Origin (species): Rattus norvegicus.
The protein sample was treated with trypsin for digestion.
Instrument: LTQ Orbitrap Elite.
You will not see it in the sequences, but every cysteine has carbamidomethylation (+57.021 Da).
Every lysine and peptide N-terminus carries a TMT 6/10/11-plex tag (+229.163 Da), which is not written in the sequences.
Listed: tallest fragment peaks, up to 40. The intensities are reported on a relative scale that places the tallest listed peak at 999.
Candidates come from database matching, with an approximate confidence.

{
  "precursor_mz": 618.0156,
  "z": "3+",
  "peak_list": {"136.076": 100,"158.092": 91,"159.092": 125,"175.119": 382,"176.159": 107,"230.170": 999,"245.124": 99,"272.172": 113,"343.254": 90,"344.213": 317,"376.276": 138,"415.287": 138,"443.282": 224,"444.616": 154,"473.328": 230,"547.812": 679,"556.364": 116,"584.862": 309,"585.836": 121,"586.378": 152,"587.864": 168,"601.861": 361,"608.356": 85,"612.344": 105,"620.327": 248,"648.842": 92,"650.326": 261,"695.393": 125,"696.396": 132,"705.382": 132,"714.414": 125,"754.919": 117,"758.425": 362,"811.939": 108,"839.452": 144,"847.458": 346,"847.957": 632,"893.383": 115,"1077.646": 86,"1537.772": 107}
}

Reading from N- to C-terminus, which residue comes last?
R, arginine.

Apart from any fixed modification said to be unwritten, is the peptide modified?
Modifications to report: none.

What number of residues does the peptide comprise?
Residues: 13.

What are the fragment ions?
{"175.119": "y1 +R", "650.326": "y6", "547.812": "y8++ +SK", "648.842": "y10++ +SD", "705.382": "y11++ +L", "754.919": "y12++ +V", "344.213": "b1 +N", "443.282": "b2 +V", "556.364": "b3 +L", "758.425": "b5 +SD", "601.861": "b7++ +SK", "714.414": "b10++ +PAG", "158.092": "y1-NH3", "245.124": "y2-NH3", "415.287": "a2", "612.344": "p-NH3+++", "136.076": "imm. Y", "230.170": "cleaved tag"}

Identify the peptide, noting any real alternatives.
NVLSDSKPAGYSR 99%

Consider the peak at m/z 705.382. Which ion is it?
m/z 705.382 is identified as y11++, representing the last 11 residues (LSDSKPAGYSR), charge 2+.